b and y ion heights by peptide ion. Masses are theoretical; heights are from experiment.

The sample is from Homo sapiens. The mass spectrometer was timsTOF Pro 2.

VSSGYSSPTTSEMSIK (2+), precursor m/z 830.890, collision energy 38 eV
• 1474.673|9 (y14)
• 1387.641|58 (y13)
• 1330.620|9 (y12)
• 1167.556|43 (y11)
• 1080.524|10 (y10)
• 993.492|100 (y9)
• 694.344|47 (y6)
• 668.289|59 (b7)
• 581.257|23 (b6)
• 494.225|94 (b5)
• 478.269|47 (y4)

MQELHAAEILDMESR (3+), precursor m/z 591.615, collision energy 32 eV
• 1134.546|12 (y10)
• 1023.493|14 (b9)
• 992.472|20 (y8)
• 910.409|32 (b8)
• 863.429|42 (y7)
• 821.399|53 (y14^2)
• 799.863|63 (b14^2)
• 750.345|29 (y6)
• 710.329|40 (b6)
• 692.848|33 (y12^2)
• 639.292|30 (b5)
• 637.261|100 (y5)
• 636.306|37 (y11^2)
• 522.234|47 (y4)
• 502.233|36 (b4)
• 391.194|19 (y3)
• 320.150|89 (b5^2)

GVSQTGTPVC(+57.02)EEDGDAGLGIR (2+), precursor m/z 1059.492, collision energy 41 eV
• 1645.749|11 (y16)
• 1532.617|54 (b15)
• 1487.679|58 (y14)
• 1417.590|32 (b14)
• 1360.568|49 (b13)
• 1291.558|65 (y12)
• 1245.542|37 (b12)
• 1002.485|44 (y10)
• 873.442|54 (y9)
• 827.426|67 (b9)
• 758.416|69 (y8)
• 701.394|34 (y7)
• 631.305|63 (b7)
• 586.367|22 (y6)
• 530.257|89 (b6)
• 515.330|19 (y5)
• 473.235|54 (b5)
• 372.188|76 (b4)
• 288.203|100 (y2)

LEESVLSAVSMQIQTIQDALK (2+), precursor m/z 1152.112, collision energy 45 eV
• 1157.652|51 (y10)
• 1029.594|100 (y9)
• 928.499|65 (b9)
• 916.510|45 (y8)
• 829.430|52 (b8)
• 788.451|45 (y7)
• 758.393|93 (b7)
• 671.361|46 (b6)
• 574.320|28 (y5)
• 446.261|17 (y4)

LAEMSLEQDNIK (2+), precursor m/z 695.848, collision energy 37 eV
• 1277.604|16 (y11)
• 1206.567|62 (y10)
• 1077.525|88 (y9)
• 946.484|100 (y8)
• 859.452|39 (y7)
• 774.370|47 (b7)
• 746.368|43 (y6)
• 617.325|51 (y5)
• 532.244|38 (b5)
• 489.267|49 (y4)
• 445.212|50 (b4)
• 374.240|60 (y3)
• 314.171|40 (b3)

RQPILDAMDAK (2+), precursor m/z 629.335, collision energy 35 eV
• 1040.519|63 (b9)
• 794.452|22 (b7)
• 723.415|68 (b6)
• 650.281|100 (y6)
• 464.217|82 (y4)

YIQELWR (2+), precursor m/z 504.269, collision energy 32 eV
• 844.468|11 (y6)
• 731.383|100 (y5)
• 603.325|41 (y4)
• 534.256|3 (b4)
• 474.282|13 (y3)
• 405.213|4 (b3)
• 361.198|7 (y2)
• 277.155|4 (b2)

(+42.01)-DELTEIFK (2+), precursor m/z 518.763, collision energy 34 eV
• 630.262|100 (b5)
• 536.308|84 (y4)
• 501.219|59 (b4)
• 407.265|51 (y3)
• 294.181|59 (y2)